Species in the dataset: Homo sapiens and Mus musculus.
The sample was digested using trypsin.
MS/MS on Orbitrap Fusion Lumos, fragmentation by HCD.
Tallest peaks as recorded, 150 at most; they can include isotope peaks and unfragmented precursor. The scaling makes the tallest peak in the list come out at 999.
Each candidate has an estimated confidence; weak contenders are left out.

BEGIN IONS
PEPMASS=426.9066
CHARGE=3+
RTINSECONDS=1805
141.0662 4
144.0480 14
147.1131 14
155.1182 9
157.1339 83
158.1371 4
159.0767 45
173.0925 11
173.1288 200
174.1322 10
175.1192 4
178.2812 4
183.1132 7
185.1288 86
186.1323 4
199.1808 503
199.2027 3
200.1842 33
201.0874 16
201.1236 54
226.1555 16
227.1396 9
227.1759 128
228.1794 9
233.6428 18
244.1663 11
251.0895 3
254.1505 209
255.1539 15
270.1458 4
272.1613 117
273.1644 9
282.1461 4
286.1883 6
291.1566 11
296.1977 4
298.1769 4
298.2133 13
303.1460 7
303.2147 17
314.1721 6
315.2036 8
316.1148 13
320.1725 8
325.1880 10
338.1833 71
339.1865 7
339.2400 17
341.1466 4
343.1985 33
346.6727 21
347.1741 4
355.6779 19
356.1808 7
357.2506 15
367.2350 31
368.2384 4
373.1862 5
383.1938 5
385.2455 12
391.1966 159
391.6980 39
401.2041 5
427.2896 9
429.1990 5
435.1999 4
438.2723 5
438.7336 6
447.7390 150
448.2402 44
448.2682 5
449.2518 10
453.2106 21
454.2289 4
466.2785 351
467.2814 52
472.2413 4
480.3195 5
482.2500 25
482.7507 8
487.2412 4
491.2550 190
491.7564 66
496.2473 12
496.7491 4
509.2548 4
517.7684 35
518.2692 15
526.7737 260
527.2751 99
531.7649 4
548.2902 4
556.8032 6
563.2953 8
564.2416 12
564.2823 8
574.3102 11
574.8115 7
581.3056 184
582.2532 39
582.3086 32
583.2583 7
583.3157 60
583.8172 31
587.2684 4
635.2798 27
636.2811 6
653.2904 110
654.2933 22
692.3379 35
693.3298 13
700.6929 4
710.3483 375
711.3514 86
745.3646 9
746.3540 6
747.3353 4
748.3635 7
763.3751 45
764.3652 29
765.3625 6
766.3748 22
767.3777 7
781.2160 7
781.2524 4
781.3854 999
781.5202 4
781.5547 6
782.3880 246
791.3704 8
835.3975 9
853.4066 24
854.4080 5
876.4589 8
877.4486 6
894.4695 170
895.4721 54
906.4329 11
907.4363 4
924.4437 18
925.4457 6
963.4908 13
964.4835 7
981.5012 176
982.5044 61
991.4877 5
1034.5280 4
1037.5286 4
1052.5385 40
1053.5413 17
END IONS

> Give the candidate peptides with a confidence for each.
LLASIAEDYRK
Confidence: 99%

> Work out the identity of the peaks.
147.1131: y1 | 303.2147: y2 | 466.2785: y3 | 233.6428: y3(2+) | 581.3056: y4 | 291.1566: y4(2+) | 710.3483: y5 | 355.6779: y5(2+) | 781.3854: y6 | 391.1966: y6(2+) | 894.4695: y7 | 447.7390: y7(2+) | 981.5012: y8 | 491.2550: y8(2+) | 1052.5385: y9 | 526.7737: y9(2+) | 583.3157: y10(2+) | 227.1759: b2 | 298.2133: b3 | 385.2455: b4 | 286.1883: y2-NH3 | 448.2682: y3-H2O | 449.2518: y3-NH3 | 563.2953: y4-H2O | 564.2823: y4-NH3 | 692.3379: y5-H2O | 346.6727: y5-H2O(2+) | 763.3751: y6-H2O | 764.3652: y6-NH3 | 876.4589: y7-H2O | 877.4486: y7-NH3 | 438.7336: y7-H2O(2+) | 963.4908: y8-H2O | 482.2500: y8-H2O(2+) | 1034.5280: y9-H2O | 517.7684: y9-H2O(2+) | 574.3102: y10-H2O(2+) | 367.2350: b4-H2O | 480.3195: b5-H2O | 199.1808: a2 | 357.2506: a4 | 141.0662: int AS-H2O | 157.1339: int LA-CO | 159.0767: int AS | 173.0925: int AE-CO | 173.1288: int SI-CO | 183.1132: int SI-H2O | 185.1288: int LA | 201.0874: int AE | 201.1236: int SI | 254.1505: int LAS-H2O | 272.1613: int LAS | 314.1721: int IAE | 316.1148: int AED | 320.1725: int YR | 343.1985: int ASIA | 401.2041: int SIAE | 429.1990: int IAED | 435.1999: int DYR | 564.2416: int EDYR | 158.1371: int LA-CO M+1 | 174.1322: int SI-CO M+1 | 186.1323: int LA M+1 | 200.1842: a2 M+1 | 228.1794: b2 M+1 | 255.1539: int LAS-H2O M+1 | 273.1644: int LAS M+1 | 347.1741: y5-H2O(2+) M+1 | 356.1808: y5(2+) M+1 | 368.2384: b4-H2O M+1 | 391.6980: y6(2+) M+1 | 448.2402: y7(2+) M+1 | 467.2814: y3 M+1 | 482.7507: y8-H2O(2+) M+1 | 491.7564: y8(2+) M+1 | 518.2692: y9-H2O(2+) M+1 | 527.2751: y9(2+) M+1 | 574.8115: y10-H2O(2+) M+1 | 582.3086: y4 M+1 | 583.8172: y10(2+) M+1 | 711.3514: y5 M+1 | 765.3625: y6-NH3 M+1 | 782.3880: y6 M+1 | 895.4721: y7 M+1 | 982.5044: y8 M+1 | 1053.5413: y9 M+1